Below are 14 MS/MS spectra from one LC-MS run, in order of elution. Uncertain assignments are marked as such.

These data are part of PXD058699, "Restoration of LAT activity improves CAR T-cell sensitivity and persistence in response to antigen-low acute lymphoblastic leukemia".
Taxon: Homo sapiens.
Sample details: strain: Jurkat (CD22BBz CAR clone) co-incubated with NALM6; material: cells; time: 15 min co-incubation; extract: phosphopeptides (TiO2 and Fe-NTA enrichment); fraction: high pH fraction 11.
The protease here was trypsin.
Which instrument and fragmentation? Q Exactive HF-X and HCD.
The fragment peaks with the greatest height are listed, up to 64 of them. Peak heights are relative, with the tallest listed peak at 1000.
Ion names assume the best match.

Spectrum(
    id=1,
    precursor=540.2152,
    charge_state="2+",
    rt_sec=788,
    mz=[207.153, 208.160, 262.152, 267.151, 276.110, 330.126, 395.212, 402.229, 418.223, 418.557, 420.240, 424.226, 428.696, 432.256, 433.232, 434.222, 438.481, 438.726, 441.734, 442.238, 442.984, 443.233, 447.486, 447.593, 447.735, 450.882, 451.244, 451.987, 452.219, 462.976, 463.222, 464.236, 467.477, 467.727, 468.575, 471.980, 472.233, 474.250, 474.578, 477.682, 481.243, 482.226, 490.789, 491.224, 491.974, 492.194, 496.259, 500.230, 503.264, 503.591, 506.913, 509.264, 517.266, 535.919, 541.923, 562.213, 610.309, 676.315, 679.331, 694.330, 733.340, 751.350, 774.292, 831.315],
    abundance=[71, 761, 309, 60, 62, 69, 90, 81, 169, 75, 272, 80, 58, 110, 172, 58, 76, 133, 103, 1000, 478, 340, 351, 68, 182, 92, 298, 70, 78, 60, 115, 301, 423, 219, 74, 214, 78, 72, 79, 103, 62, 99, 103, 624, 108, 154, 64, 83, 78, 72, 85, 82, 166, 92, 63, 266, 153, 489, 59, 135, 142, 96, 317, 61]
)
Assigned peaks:
208.160  y2
330.126  b2
395.212  b3-H3PO4
402.229  y4-H2O
420.240  y4
491.224  p-H3PO4^2
562.213  b4-H3PO4
774.292  b6-H3PO4
831.315  b7-H3PO4
Assignment: R(+6)S(ph)YS(ph)PDGK(+4) (near certain, 98%)
Mods: a heavy SILAC label on R1, phosphorylation on S2, phosphorylation on S4 and a SILAC label on K8
Share of listed intensity explained: 23%
Bonds covered: 3 of 7

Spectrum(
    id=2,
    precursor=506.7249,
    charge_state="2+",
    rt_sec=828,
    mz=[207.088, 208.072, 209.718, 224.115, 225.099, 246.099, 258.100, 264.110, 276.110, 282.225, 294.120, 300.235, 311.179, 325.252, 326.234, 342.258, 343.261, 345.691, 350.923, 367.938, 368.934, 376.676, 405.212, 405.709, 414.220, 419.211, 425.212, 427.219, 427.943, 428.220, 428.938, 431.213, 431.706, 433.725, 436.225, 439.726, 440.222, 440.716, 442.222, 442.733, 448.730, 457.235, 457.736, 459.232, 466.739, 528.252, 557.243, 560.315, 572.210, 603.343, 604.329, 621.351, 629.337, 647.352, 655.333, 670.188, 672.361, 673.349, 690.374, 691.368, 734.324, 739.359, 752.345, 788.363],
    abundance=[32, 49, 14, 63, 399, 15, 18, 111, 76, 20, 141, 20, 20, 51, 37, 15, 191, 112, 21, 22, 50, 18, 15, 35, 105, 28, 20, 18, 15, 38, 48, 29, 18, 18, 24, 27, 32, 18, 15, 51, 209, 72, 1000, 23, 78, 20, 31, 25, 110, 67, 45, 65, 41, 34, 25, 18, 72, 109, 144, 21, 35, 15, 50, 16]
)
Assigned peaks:
207.088  b2-H2O
225.099  b2
294.120  b3-H3PO4
311.179  y4^2
325.252  y2-H2O
326.234  y2-NH3
343.261  y2
345.691  y5-H3PO4^2
414.220  y6-H3PO4^2
457.736  p-H3PO4^2
572.210  b5-H3PO4
603.343  y4-H2O
604.329  y4-NH3
621.351  y4
670.188  b5
690.374  y5-H3PO4
Assignment: SHS(ph)YDR(+6)R(+6) (near certain, 99%)
Mods: phosphorylation on S3, a heavy SILAC label on R6 and a heavy SILAC label on R7
Share of listed intensity explained: 58%
Bonds covered: 3 of 6

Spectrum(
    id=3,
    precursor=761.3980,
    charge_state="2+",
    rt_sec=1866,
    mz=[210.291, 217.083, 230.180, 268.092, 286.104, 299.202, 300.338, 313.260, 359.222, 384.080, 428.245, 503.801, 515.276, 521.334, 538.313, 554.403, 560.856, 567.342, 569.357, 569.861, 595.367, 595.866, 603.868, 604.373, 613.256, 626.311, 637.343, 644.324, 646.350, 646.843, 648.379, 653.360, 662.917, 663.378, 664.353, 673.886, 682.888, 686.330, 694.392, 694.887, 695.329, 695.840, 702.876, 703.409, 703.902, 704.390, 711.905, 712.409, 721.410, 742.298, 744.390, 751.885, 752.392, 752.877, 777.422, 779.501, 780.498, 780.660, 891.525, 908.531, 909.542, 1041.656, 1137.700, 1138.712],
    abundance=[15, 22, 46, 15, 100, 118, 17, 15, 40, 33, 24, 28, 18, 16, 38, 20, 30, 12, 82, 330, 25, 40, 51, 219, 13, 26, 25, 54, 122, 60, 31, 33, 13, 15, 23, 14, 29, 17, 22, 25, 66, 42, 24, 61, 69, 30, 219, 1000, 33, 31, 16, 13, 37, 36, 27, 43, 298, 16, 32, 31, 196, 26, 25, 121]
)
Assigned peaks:
217.083  b2
230.180  PK(+4) internal
286.104  b3-H3PO4
313.260  y2
359.222  PK(+4)E internal
384.080  b3
515.276  b5-H3PO4
521.334  y8^2
554.403  y4
560.856  y9-H2O^2
569.861  y9^2
604.373  y10-H3PO4^2
613.256  b5
637.343  b11-H3PO4^2
644.324  b6-H3PO4
653.360  y10^2
686.330  b11^2
712.409  p-H3PO4^2
742.298  b6
752.392  p-H2O^2
752.877  p-NH3^2
780.498  y6
891.525  y7-H2O
909.542  y7
1041.656  y8
1138.712  y9
Assignment: SES(ph)PK(+4)EPEQLR(+6)K(+4) (near certain, 99%)
Mods: phosphorylation on S3, a SILAC label on K5, a heavy SILAC label on R11 and a SILAC label on K12
Share of listed intensity explained: 64%
Bonds covered: 8 of 11

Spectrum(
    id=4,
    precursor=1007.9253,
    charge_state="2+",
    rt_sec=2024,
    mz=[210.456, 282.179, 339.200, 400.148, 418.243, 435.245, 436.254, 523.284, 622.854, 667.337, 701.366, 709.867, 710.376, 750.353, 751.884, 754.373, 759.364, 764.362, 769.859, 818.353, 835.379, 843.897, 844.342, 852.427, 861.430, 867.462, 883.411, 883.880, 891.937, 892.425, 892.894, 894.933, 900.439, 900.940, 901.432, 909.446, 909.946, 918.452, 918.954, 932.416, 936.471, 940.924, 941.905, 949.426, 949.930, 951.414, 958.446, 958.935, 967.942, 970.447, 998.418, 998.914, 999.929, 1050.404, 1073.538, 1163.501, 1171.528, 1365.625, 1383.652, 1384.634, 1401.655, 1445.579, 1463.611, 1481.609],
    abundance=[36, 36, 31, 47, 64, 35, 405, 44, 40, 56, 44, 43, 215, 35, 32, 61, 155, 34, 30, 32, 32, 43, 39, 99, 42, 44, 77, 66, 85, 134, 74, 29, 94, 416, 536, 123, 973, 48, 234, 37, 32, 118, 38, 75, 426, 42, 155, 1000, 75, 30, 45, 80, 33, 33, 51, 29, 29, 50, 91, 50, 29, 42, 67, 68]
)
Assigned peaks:
282.179  y2
339.200  y3
400.148  b5-H3PO4
418.243  y4-H2O
436.254  y4
523.284  y5
667.337  y7
710.376  y14-H3PO4^2
750.353  y14-H2O^2
754.373  y8
759.364  y14^2
764.362  PSR(+6)HS(ph)L internal
818.353  b17-H3PO4^2
844.342  b8
867.462  y9
883.411  b9-H3PO4
883.880  b18-H3PO4^2
901.432  y18-H3PO4^2
936.471  y10-H3PO4
941.905  y18-NH3^2
958.935  p-H3PO4^2
998.914  p-H2O^2
1050.404  b10-H3PO4
1073.538  y11-H3PO4
1163.501  b11-H3PO4
1171.528  y11
1481.609  b15-H3PO4
Assignment: DGSGT(ph)PSR(+6)HS(ph)LSGSSPGMK(+4) (toss-up, 50%) or DGS(ph)GTPSR(+6)HS(ph)LSGSSPGMK(+4) (toss-up, 50%)
The site of the modification is ambiguous.

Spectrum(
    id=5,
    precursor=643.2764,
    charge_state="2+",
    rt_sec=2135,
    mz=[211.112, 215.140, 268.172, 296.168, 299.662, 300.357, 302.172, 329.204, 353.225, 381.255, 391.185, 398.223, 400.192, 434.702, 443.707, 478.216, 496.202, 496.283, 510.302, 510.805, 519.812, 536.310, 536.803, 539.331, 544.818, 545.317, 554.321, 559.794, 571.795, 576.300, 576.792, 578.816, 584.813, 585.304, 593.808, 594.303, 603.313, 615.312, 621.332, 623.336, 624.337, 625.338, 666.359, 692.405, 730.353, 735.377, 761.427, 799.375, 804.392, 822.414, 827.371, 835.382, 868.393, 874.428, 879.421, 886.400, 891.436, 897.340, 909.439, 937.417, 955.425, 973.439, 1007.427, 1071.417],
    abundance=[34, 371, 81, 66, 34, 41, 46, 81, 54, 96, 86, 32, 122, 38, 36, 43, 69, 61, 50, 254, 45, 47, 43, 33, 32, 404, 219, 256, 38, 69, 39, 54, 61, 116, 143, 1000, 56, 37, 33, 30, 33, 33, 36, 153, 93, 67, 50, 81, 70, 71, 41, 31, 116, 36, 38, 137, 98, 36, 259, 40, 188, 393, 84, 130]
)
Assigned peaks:
215.140  b2
268.172  y2
302.172  b3
381.255  y3
400.192  y7-H3PO4^2
443.707  y8-H3PO4^2
496.283  y4
730.353  y6
799.375  y7-H3PO4
886.400  y8-H3PO4
973.439  y9-H3PO4
1071.417  y9
Assignment: TLSSS(ph)SM(ox)DLSR(+6) (very likely, 95%)
Mods: phosphorylation on S5, oxidation on M7 and a heavy SILAC label on R11
Share of listed intensity explained: 24%
Bonds covered: 6 of 10

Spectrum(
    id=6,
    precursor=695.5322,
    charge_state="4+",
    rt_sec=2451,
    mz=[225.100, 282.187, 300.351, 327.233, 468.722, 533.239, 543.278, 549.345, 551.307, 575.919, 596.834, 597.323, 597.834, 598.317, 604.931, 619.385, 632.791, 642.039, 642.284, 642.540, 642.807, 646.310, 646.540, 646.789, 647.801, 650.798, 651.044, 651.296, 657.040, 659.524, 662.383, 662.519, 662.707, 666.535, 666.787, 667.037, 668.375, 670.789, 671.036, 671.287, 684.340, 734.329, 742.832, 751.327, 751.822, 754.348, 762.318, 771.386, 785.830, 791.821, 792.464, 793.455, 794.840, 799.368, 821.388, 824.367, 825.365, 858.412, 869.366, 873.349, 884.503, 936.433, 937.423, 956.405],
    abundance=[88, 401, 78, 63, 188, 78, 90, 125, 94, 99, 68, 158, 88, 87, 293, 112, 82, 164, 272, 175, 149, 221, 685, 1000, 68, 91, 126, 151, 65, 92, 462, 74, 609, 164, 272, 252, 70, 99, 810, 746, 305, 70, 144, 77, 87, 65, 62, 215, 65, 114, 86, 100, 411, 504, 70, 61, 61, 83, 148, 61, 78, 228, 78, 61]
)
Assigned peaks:
282.187  y2
468.722  y7^2
575.919  y14^3
597.323  y4
604.931  y15^3
642.284  y10-NH3^2
650.798  y10^2
671.036  p-H3PO4^4
671.287  p-H3PO4^4 isotope
684.340  y5
751.327  y12^2
751.822  y12^2 isotope
754.348  b7-H3PO4
785.830  y13-H2O^2
791.821  b15-H3PO4^2
794.840  y13^2
799.368  y6
869.366  b8-H3PO4
873.349  b16-H3PO4^2
936.433  y7
956.405  b9-H3PO4
Assignment: GS(ph)R(+6)GS(ph)QIDSHSSNSNYHDSWETR(+6) (very likely, 95%)
Mods: phosphorylation on S2, a heavy SILAC label on R3, phosphorylation on S5 and a heavy SILAC label on R23
Share of listed intensity explained: 42%
Bonds covered: 10 of 22

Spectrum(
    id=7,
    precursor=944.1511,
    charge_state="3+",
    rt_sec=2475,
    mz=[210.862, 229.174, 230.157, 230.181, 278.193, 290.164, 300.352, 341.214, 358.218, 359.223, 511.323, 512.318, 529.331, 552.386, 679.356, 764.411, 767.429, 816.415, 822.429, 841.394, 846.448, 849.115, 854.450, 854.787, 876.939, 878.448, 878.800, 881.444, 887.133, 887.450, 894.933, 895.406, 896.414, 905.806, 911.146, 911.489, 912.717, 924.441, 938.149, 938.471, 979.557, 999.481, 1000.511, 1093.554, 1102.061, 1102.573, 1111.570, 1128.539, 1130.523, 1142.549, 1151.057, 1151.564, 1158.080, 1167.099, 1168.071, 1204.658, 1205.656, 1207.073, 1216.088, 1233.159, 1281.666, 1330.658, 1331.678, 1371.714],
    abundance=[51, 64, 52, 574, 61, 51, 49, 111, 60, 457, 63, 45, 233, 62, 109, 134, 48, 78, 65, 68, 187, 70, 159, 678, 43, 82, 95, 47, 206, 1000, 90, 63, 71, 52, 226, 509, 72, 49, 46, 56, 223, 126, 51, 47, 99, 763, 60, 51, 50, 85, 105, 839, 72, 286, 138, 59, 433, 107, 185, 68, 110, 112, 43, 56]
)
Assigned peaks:
230.181  PK(+4) internal
278.193  y2
341.214  y6^2
359.223  PK(+4)E internal
511.323  b5-H2O
529.331  b5
552.386  y5
764.411  b14-H3PO4^2
767.429  y14-H3PO4^2
816.415  y14^2
887.450  y23^3
911.489  p-H3PO4^3
924.441  y16^2
938.149  p-H2O^3
938.471  p-NH3^3
979.557  y9
1102.573  y20-H3PO4^2
1142.549  y20-H2O^2
1151.564  y20^2
1167.099  y21-H3PO4^2
1205.656  y11
1207.073  y21-H2O^2
1216.088  y21^2
1233.159  y22-H3PO4^2
1281.666  y23-H3PO4^2
1330.658  y23^2
1371.714  y13-H3PO4
Assignment: VAPK(+4)EPVEETDR(+6)PS(ph)PEPSNEAAK(+4)PR(+6) (near certain, 99%)
Mods: a SILAC label on K4, a heavy SILAC label on R12, phosphorylation on S14, a SILAC label on K23 and a heavy SILAC label on R25
Share of listed intensity explained: 65%
Bonds covered: 10 of 24

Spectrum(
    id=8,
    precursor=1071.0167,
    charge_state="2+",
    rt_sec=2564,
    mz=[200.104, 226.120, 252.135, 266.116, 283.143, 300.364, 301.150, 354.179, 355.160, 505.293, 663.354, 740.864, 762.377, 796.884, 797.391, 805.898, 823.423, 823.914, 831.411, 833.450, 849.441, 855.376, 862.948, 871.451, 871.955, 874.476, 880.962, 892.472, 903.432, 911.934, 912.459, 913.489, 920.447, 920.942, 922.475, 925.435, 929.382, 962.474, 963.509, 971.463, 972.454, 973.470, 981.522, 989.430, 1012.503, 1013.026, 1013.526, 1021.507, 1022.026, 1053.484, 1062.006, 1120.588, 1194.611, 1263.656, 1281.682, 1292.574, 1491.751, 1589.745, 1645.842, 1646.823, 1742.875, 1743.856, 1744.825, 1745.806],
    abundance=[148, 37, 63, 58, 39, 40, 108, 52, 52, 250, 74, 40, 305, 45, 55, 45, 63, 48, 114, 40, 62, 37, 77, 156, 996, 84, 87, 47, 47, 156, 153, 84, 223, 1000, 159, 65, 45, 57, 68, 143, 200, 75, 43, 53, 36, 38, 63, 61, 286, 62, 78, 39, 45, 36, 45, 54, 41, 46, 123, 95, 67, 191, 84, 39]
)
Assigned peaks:
200.104  b2
226.120  PQ internal
252.135  PPG internal
283.143  b3-H2O
301.150  b3
355.160  PQE internal
505.293  y4
762.377  y6
823.423  y16-H3PO4^2
831.411  y7-H3PO4
849.441  b9
871.955  y17-H3PO4^2
911.934  y17-H2O^2
920.942  y17^2
922.475  y18-H3PO4^2
929.382  y7
962.474  y18-H2O^2
963.509  y8-H3PO4
971.463  y18^2
1022.026  p-H3PO4^2
1062.006  p-H2O^2
1194.611  y11-H3PO4
1281.682  b14-H3PO4
1292.574  y11
1491.751  y14-H3PO4
1589.745  y14
1645.842  y16-H3PO4
1742.875  y17-H3PO4
1743.856  y16
Assignment: AQTPPGPSLSGSK(+4)S(ph)PC(cam)PQEK(+4) (very likely, 85%)
Mods: a SILAC label on K13, phosphorylation on S14, carbamidomethylation on C16 and a SILAC label on K20
Share of listed intensity explained: 66%
Bonds covered: 8 of 19

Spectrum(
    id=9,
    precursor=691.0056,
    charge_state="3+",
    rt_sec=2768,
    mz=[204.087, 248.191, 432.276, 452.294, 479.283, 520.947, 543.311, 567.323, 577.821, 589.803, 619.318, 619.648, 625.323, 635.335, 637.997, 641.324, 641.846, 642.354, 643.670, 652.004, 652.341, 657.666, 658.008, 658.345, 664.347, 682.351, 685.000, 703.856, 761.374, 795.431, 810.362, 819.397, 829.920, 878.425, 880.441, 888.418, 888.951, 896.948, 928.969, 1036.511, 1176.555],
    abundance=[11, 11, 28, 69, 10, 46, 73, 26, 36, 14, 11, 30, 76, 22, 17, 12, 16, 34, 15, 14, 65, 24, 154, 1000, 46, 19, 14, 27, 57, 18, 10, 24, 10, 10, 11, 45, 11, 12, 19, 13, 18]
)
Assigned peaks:
452.294  y4
479.283  y8^2
543.311  y9^2
567.323  y5
577.821  y10-H3PO4^2
589.803  b10-H3PO4^2
635.335  y11-H3PO4^2
658.345  p-H3PO4^3
682.351  y6
685.000  p-H2O^3
703.856  b12-H3PO4^2
761.374  b13-H3PO4^2
795.431  y7
810.362  b13^2
819.397  b7
888.418  b8-H3PO4
888.951  y15-H3PO4^2
896.948  b16-H3PO4^2
Assignment: VPTDR(+6)EDS(ph)QR(+6)IDDLSAR(+6) (near certain, 99%)
Mods: a heavy SILAC label on R5, phosphorylation on S8, a heavy SILAC label on R10 and a heavy SILAC label on R17
Share of listed intensity explained: 68%
Bonds covered: 7 of 16

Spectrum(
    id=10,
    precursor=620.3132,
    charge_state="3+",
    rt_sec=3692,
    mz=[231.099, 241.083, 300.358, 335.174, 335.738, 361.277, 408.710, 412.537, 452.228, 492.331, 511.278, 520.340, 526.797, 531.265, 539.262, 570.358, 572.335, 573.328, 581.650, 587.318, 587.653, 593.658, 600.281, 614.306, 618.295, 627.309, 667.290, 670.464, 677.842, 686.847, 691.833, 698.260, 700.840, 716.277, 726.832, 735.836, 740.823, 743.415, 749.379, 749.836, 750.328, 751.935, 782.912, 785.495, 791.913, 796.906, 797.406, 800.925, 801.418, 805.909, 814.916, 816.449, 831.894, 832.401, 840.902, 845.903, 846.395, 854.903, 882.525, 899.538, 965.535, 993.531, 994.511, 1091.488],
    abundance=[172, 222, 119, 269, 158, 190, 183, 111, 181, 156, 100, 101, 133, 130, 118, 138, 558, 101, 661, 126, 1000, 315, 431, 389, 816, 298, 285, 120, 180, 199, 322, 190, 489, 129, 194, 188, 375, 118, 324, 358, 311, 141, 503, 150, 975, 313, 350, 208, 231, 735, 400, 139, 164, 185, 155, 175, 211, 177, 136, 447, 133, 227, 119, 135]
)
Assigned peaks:
231.099  a2
241.083  b2-H2O
335.738  y5^2
361.277  y3
520.340  R(+6)FPL internal
531.265  b4-H2O
572.335  y9^2
587.653  p-H3PO4^3
614.306  p-H2O^3
618.295  b5-H3PO4
627.309  b10-H3PO4^2
667.290  b10-H2O^2
670.464  y5
698.260  b5-H2O
700.840  b11-H3PO4^2
716.277  b5
740.823  b11-H2O^2
749.836  b11^2
751.935  y12-H3PO4^2
785.495  y6
791.913  y12-H2O^2
800.925  y12^2
805.909  b13-H3PO4^2
845.903  b13-H2O^2
846.395  b13-NH3^2
854.903  b13^2
899.538  y7
1091.488  b9-H3PO4
Assignment: EEQR(+6)S(ph)PFNDR(+6)FPLK(+4) (near certain, 99%)
Mods: a heavy SILAC label on R4, phosphorylation on S5, a heavy SILAC label on R10 and a SILAC label on K14
Share of listed intensity explained: 54%
Bonds covered: 7 of 13

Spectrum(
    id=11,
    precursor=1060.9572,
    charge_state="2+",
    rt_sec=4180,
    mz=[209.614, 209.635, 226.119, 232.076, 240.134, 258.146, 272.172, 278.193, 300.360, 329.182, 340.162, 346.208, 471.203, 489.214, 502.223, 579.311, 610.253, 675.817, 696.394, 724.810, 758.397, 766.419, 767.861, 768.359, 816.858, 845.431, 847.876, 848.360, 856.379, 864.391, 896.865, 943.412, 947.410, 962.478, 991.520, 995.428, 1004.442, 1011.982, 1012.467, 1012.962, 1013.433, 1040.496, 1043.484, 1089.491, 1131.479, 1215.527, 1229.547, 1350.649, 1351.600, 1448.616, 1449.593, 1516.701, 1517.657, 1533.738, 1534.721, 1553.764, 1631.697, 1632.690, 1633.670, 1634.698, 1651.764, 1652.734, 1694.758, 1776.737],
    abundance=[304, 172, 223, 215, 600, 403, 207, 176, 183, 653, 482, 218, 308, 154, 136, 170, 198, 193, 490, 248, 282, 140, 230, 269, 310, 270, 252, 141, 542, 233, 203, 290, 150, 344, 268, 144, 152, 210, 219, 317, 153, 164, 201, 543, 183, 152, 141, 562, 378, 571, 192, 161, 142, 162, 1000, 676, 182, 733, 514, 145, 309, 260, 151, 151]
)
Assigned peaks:
226.119  PQ internal
232.076  AC(cam) internal
240.134  b3-H2O
258.146  b3
329.182  b4
471.203  b5-H2O
489.214  b5
502.223  y4
675.817  y12-H3PO4^2
724.810  y12^2
758.397  y7-H3PO4
767.861  y14-H3PO4^2
768.359  y14-H3PO4^2 isotope
816.858  y14^2
845.431  y8-H3PO4
847.876  y15-H3PO4^2
856.379  y7
896.865  y15^2
943.412  y8
1013.433  b10-H2O
1350.649  y12-H3PO4
1448.616  y12
1534.721  y14-H3PO4
1632.690  y14
1694.758  y15-H3PO4
Assignment: GSLAC(cam)PSPTC(cam)FSPQES(ph)PSK(+4) (toss-up, 50%) or GSLAC(cam)PSPTC(cam)FSPQESPS(ph)K(+4) (long shot, 35%)
The site of the modification is ambiguous.

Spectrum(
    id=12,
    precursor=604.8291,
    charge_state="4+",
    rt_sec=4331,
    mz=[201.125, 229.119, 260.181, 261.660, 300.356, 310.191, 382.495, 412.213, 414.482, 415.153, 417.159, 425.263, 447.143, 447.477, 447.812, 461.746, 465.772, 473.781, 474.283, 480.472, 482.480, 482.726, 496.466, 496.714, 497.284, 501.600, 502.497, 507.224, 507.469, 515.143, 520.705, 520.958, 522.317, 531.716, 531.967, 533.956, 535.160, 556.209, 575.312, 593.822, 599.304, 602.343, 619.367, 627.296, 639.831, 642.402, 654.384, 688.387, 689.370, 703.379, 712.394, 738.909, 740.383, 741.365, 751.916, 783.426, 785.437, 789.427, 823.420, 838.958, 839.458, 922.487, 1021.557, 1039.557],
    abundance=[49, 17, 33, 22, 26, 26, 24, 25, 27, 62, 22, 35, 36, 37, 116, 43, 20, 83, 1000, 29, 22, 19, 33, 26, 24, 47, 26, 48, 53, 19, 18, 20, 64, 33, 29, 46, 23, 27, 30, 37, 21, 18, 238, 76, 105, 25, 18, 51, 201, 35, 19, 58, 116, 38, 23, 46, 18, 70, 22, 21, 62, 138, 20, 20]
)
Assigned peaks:
201.125  VT internal
229.119  VE internal
260.181  y2-H2O
417.159  b3
461.746  b8-H2O^2
465.772  y8-NH3^2
474.283  y8^2
575.312  y10^2
599.304  a5
627.296  b5
639.831  y11^2
642.402  b6-H3PO4
688.387  y6
689.370  y12^2
738.909  y13^2
740.383  b6
789.427  y14^2
838.958  y15^2
839.458  b7
922.487  b8-H2O
1021.557  b9-H2O
1039.557  b9
Assignment: SR(+6)S(ph)PLLVTVVESDPR(+6)PQGQPR(+6) (very likely, 85%) or S(ph)R(+6)SPLLVTVVESDPR(+6)PQGQPR(+6) (long shot, 15%)
The site of the modification is ambiguous.
Mods: a heavy SILAC label on R2, phosphorylation on S3, a heavy SILAC label on R15 and a heavy SILAC label on R21
Share of listed intensity explained: 57%
Bonds covered: 10 of 20

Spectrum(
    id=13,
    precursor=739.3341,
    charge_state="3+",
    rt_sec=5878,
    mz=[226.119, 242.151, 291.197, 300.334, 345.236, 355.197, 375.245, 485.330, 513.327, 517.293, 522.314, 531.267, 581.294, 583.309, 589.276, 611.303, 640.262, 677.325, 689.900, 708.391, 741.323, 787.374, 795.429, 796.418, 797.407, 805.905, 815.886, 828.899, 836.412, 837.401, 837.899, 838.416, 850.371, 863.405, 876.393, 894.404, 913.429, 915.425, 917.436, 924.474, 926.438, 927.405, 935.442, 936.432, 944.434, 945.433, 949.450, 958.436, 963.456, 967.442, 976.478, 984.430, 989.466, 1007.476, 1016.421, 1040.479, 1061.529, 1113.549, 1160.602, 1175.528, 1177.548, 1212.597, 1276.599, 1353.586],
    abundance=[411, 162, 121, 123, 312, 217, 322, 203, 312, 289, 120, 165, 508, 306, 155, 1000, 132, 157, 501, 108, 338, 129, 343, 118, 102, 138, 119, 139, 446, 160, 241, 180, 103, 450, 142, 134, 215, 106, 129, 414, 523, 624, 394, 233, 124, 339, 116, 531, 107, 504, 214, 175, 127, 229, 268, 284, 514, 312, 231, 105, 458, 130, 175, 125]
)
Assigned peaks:
242.151  b3
291.197  y3-CH4SO
355.197  y3
517.293  y5-CH4SO
581.294  y5
589.276  y9^2
677.325  y6-CH4SO
741.323  y6
787.374  y13-H3PO4^2
837.899  y14-H3PO4^2
863.405  y7-CH4SO
927.405  y7
967.442  y17-H3PO4^2
984.430  b18-H3PO4^2
1016.421  y17^2
1040.479  y8
1113.549  y9-CH4SO
1177.548  y9
1276.599  y10
Assignment: AIGSDTS(ph)DIVHIWC(cam)PEGM(ox)K(+4) (very likely, 90%) or AIGSDT(ph)SDIVHIWC(cam)PEGM(ox)K(+4) (long shot, 5%)
The site of the modification is ambiguous.
Mods: phosphorylation on S7, carbamidomethylation on C14, oxidation on M18 and a SILAC label on K19
Share of listed intensity explained: 34%
Bonds covered: 9 of 18

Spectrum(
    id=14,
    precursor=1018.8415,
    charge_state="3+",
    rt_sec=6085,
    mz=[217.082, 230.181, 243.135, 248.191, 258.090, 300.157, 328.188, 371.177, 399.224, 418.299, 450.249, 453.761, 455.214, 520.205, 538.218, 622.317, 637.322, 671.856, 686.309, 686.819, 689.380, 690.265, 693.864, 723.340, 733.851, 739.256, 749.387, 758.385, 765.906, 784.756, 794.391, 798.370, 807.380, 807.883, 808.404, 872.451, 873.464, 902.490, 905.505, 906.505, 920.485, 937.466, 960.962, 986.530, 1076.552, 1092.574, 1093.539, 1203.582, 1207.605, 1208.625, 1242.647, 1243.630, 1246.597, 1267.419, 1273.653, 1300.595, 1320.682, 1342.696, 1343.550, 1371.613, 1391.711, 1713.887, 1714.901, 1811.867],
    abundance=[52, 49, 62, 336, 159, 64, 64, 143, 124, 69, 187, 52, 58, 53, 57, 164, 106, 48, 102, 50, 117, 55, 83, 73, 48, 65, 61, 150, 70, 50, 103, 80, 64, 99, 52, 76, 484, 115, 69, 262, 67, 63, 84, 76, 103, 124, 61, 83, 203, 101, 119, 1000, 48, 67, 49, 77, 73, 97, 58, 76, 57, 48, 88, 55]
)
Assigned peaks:
217.082  b2
243.135  LE internal
258.090  PC(cam) internal
300.157  TPT internal
328.188  EVV internal
371.177  PC(cam)I internal
450.249  y4
520.205  b5-H2O
538.218  b5
622.317  y12^2
637.322  b13-H3PO4^2
671.856  y13^2
686.309  b13^2
689.380  y7
693.864  b14-H3PO4^2
733.851  b14-H2O^2
798.370  b15-H2O^2
807.380  b15^2
807.883  b15^2 isotope
873.464  y9
937.466  b9-H3PO4
1243.630  y12
1273.653  b13-H3PO4
1300.595  b12
1342.696  y13
1371.613  b13
1713.887  b17-H3PO4
1714.901  b17-H3PO4 isotope
1811.867  b17
Assignment: SEYGTPTK(+4)S(ph)PPAALEVVPC(cam)IPSPAAPSDK(+4) (likely, 75%) or SEYGTPT(ph)K(+4)SPPAALEVVPC(cam)IPSPAAPSDK(+4) (long shot, 5%) or SEYGT(ph)PTK(+4)SPPAALEVVPC(cam)IPSPAAPSDK(+4) (long shot, 5%)
The site of the modification is ambiguous.